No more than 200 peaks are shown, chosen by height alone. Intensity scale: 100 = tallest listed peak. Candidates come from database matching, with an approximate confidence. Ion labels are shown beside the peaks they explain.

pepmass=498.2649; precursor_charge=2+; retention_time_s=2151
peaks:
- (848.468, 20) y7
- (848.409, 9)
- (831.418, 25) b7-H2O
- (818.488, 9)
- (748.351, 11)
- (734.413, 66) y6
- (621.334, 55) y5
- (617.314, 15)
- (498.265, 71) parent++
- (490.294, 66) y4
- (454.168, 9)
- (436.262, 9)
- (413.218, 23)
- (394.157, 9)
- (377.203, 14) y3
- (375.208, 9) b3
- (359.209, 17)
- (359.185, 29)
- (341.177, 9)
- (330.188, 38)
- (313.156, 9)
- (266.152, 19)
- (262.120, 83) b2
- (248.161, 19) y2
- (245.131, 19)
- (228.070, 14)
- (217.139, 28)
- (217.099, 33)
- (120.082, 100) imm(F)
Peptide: FNLMLETK, probability 0.99
Modifications: none; Chemical formula: C45H74N10O13S; Mass error: -0.5 ppm; Bonds covered: 6 of 7; From protein: Dihydrolipoyl dehydrogenase (lpdA, P0A9P2); Neutral mass: 994.515 Da; Stretches of unproven order: T7-K8

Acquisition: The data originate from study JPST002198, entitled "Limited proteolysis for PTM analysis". Enzyme: trypsin. The instrument in this experiment was TripleTOF 5600.